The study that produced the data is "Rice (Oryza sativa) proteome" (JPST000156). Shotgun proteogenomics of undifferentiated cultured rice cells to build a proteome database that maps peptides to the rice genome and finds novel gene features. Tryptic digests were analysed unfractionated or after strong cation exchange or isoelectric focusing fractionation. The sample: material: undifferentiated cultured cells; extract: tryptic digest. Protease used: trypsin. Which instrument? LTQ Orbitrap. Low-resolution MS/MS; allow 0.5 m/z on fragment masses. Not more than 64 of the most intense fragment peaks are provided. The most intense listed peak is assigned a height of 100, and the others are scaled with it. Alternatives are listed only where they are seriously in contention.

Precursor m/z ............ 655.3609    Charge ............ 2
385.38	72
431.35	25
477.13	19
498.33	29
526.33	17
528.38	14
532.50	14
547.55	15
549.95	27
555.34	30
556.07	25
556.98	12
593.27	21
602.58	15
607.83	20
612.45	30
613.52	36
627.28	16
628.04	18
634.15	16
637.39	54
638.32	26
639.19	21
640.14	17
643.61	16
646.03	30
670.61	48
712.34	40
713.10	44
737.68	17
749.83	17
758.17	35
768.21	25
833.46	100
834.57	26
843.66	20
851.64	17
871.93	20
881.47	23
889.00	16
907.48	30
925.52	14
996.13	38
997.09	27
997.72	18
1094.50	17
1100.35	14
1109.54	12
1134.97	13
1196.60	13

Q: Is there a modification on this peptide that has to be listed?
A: No, nothing to report.

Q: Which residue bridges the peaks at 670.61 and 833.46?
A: The two peaks differ by 162.85; this matches tyrosine (Y), residue mass 163.06.

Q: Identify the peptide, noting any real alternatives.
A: LSLYYGDLPIR
Confidence in the match: 99%

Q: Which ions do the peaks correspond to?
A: 385.38 is y3, 477.13 is b4, 498.33 is y4, 555.34 is y9(2+), 613.52 is y5, 646.03 is parent-H2O(2+), 670.61 is y6, 833.46 is y7, 834.57 is y7 M+1, 907.48 is b8-H2O, 925.52 is b8, 1109.54 is y9, 1196.60 is y10

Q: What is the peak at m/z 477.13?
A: m/z 477.13 is b4: the first 4 residues (LSLY), charge 1+.

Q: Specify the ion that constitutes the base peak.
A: You are looking at y7 at m/z 833.46, which corresponds to the last 7 residues (YGDLPIR), charge 1+.

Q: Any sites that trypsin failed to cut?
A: Missed sites: 0.